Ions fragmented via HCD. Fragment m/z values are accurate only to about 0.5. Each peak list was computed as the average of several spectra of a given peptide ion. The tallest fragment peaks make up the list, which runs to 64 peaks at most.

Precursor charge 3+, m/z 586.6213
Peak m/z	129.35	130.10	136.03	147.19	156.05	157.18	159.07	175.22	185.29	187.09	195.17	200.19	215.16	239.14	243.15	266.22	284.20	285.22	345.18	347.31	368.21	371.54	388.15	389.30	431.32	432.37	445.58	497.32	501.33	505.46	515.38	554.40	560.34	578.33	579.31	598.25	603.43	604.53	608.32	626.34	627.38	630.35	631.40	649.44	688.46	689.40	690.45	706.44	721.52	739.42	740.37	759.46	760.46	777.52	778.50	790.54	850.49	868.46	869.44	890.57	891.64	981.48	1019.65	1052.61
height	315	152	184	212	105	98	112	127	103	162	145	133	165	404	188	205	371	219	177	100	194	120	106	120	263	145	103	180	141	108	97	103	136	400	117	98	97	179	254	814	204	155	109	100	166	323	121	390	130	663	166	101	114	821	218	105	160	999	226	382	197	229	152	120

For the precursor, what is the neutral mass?
It comes to 1756.842 Da, via (m/z − 1.00728) × 3.

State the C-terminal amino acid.
The residue is lysine (K).

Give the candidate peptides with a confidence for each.
THEEELELAQFFHK
ID confidence: confident

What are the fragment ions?
y1 147.19, b2 239.14, y2-18 266.22, y2 284.20, b3 368.21, y6^2 389.30, y3 431.32, b4 497.32, y4-18 560.34, y4 578.33, y4 isotope 579.31, b5-18 608.32, b5 626.34, b5 isotope 627.38, y5-18 688.46, y5-17 689.40, y5-17 isotope 690.45, y5 706.44, b6 739.42, b6 isotope 740.37, y6-18 759.46, y12^2 or y6-17 760.46, y6 777.52, y6 isotope 778.50, b7 868.46, b7 isotope 869.44, y7 890.57, y7 isotope 891.64, b8 981.48, y8 1019.65, b9 1052.61

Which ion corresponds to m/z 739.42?
Identity of m/z 739.42: b6 - the first 6 residues (THEEEL), charge 1+.

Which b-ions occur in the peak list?
b2, b3, b4, b5, b6, b7, b8 and b9.